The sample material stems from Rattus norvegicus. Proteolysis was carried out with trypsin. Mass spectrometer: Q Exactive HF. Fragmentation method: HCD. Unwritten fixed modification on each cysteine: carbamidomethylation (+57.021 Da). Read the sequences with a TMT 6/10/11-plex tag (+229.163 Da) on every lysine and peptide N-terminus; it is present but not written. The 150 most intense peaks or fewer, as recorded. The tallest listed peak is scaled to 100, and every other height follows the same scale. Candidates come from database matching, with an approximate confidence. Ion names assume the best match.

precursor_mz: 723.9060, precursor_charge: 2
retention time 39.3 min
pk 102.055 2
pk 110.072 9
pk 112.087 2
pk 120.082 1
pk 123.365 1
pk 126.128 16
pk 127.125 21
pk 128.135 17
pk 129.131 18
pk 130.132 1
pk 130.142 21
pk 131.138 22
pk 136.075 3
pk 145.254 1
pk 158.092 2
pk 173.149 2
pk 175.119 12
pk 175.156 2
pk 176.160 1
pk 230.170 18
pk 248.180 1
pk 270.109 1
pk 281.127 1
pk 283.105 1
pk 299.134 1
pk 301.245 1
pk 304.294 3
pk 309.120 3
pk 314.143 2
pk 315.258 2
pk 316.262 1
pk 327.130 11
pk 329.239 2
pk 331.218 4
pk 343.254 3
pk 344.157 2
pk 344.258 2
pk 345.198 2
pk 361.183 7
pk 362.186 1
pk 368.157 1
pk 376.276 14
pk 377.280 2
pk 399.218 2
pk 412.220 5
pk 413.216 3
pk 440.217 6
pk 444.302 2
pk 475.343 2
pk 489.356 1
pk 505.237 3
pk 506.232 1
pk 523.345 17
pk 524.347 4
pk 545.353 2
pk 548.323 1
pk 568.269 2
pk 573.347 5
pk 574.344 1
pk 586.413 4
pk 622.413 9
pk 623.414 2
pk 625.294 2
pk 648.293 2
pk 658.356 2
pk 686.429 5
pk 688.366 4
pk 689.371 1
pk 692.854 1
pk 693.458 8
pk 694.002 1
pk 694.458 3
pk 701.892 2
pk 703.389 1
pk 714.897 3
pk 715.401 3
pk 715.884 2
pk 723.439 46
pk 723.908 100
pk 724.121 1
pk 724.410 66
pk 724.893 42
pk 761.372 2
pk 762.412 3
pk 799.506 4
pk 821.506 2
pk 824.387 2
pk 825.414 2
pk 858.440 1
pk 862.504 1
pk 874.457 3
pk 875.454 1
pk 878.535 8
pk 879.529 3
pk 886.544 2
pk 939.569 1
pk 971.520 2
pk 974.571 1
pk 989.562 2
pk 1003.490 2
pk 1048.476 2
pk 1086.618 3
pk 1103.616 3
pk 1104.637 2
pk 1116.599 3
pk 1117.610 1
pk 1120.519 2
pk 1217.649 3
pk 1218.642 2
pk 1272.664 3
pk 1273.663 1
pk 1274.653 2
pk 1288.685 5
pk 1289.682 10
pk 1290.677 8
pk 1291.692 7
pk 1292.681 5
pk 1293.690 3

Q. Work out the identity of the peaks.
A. 102.055 is immonium E, 112.087 is immonium R-NH3, 126.128 is tag reporter, 127.125 is tag reporter, 128.135 is tag reporter, 129.131 is tag reporter, 130.132 is tag reporter, 130.142 is tag reporter, 131.138 is tag reporter, 158.092 is y1-NH3, 175.119 is y1, 230.170 is tag ion, 331.218 is b1, 344.157 is y3-NH3, 361.183 is y3, 362.186 is y3 13C, 444.302 is b2, 545.353 is a3, 573.347 is b3, 648.293 is y6, 686.429 is b4, 714.897 is precursor-H2O++, 715.401 is precursor-H2O++ 13C, 723.908 is precursor++, 724.410 is precursor++ 13C, 761.372 is y7, 799.506 is b5, 874.457 is y8, 875.454 is y8 13C, 886.544 is b6, 939.569 is b7-H2O, 1003.490 is y9, 1086.618 is b8, 1116.599 is y10, 1117.610 is y10 13C, 1272.664 is b10, 1273.663 is b10 13C

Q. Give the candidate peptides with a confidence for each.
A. TLELISAEGER
Chance of being right: 99%
Other candidates: n/a

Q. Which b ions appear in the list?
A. b1, b2, b3, b4, b5, b6, b8 and b10.

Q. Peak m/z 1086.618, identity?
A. The peak at m/z 1086.618 is b8: the first 8 residues (TLELISAE), charge 1+.